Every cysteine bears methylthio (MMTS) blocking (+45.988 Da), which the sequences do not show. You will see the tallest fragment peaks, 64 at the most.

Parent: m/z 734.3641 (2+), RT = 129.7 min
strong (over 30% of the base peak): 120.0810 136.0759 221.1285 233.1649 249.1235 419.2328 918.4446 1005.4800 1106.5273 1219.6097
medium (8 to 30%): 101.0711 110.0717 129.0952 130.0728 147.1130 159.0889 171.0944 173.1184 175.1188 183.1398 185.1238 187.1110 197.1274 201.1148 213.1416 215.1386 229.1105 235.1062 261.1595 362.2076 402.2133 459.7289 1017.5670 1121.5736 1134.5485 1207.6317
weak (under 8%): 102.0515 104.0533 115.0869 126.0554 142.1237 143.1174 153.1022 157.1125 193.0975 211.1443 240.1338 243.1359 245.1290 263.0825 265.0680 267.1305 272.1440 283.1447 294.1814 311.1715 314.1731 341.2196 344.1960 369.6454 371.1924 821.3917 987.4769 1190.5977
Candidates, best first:
* TFLTSPSWEPFR - 99%
Mods: none
Formula: C70H98N16O19
Calculated mass: 1466.7194 Da
Error: -3.9 ppm
Bonds covered: 6 of 11
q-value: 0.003
Termini: one end was not made by the enzyme
Annotation:
- Imm-F, 120.0810
- y1, 175.1188
- int. LT-H2O, 197.1274
- int. LT, 215.1386
- a2, 221.1285
- int. FL-CO, 233.1649
- int. PF, 245.1290
- b2, 249.1235
- int. FL, 261.1595
- b3-H2O, 344.1960
- b3, 362.2076
- y3-NH3, 402.2133
- y7^2+, 459.7289
- y6, 821.3917
- y7, 918.4446
- y8-H2O, 987.4769
- y8, 1005.4800
- y9, 1106.5273
- y10, 1219.6097

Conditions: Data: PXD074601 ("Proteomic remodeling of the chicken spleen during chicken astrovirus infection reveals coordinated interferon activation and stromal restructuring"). This one is from Gallus gallus. Sample conditions: strain: specific-pathogen-free White Leghorn; material: spleen; time: 4 days post-infection. Proteins were subjected to digestion with trypsin. The mass spectrometer was Q Exactive.